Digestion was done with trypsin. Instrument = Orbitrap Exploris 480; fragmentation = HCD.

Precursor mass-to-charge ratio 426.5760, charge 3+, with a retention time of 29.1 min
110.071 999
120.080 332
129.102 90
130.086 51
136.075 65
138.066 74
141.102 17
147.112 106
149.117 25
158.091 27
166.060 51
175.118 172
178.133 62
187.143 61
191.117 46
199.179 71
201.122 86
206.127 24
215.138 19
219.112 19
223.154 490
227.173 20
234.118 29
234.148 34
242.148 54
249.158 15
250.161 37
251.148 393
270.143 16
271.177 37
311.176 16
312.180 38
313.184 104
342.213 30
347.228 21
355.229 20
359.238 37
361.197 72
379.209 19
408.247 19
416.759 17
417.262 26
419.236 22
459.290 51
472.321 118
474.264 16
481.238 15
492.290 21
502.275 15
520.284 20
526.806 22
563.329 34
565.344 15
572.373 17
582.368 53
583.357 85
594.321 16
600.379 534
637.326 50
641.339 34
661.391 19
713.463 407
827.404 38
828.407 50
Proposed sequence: IHPATPSNLLSK (0.99)
PTMs: none; Calculated mass: 1276.7139 Da; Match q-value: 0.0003; Order taken from the database: I1-H2, P3-A4, S7-L9
Fragment ions: imm. H at 110.071; a2 at 223.154; b2 at 251.148; y1 at 147.112; y1-H2O at 129.102; b4-H2O++ at 201.122; internal-LL-CO at 199.179; y1-NH3 at 130.086; y2 at 234.148; b4 at 419.236; y3 at 347.228; a5 at 492.290; internal-LL at 227.173; b5 at 520.284; y6 at 661.391; internal-PAT at 270.143; b5-H2O at 502.275